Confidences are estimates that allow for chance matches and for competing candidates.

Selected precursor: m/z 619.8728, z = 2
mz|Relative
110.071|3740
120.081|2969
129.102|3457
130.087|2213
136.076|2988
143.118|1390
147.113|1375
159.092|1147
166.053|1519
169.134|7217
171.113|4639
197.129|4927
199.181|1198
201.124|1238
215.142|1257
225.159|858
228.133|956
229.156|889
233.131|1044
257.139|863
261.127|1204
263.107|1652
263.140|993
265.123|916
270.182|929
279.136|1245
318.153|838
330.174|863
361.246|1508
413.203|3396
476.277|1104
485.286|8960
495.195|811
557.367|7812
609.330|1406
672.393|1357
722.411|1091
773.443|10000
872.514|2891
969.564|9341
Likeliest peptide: IGVPVTDPVITK (confident, 99%)
Calculated mass: 1237.7282 Da
Precursor mass error: +2.3 ppm
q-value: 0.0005
Measured neutral mass: 1237.731 Da
Residues whose order the peaks leave open: I1-G2, P8-V9, I10-T11
Peak labels: [(773.443, "y7"), (969.564, "y9"), (485.286, "y9(2+)"), (557.367, "y5"), (169.134, "int(VP-CO)"), (197.129, "int(VP)"), (171.113, "b2"), (129.102, "y1-H2O"), (413.203, "int(PVTD)"), (872.514, "y8"), (130.087, "y1-NH3"), (361.246, "y3"), (609.330, "int(PVTDPV)"), (143.118, "a2"), (147.113, "y1"), (672.393, "y6"), (215.142, "int(IT)"), (201.124, "int(VT)"), (476.277, "y9-H2O(2+)"), (270.182, "b3")]

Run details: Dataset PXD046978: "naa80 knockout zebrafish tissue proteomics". The origin of the sample is Danio rerio. Conditions of this sample: material: gut; genotype: wild type. Digestion was done with trypsin. Instrument: Orbitrap Exploris 480, HCD.